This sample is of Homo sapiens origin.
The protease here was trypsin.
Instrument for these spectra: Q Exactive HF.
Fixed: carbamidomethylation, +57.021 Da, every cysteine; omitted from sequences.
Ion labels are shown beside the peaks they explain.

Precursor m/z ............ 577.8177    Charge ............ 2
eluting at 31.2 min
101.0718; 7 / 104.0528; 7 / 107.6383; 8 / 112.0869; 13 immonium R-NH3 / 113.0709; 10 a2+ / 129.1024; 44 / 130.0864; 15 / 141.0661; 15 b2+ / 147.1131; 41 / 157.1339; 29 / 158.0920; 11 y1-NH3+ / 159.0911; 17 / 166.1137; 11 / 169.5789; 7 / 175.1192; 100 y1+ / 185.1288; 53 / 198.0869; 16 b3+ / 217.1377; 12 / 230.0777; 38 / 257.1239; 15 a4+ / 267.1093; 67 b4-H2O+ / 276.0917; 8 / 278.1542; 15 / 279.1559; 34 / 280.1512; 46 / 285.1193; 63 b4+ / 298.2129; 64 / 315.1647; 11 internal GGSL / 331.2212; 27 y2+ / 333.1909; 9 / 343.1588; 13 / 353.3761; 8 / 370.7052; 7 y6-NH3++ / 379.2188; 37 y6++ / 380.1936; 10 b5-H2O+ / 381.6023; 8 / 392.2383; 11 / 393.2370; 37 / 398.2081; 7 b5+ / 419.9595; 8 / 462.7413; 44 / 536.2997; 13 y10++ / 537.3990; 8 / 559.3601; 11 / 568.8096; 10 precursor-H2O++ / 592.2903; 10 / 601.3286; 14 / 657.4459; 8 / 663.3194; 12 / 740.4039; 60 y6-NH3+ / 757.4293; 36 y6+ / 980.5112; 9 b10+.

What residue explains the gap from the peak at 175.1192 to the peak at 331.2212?
A difference of 156.1020 is observed; it matches arginine (R), residue mass 156.1011.

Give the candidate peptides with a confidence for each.
1. (+26.02)-GGGSLPESLRR, high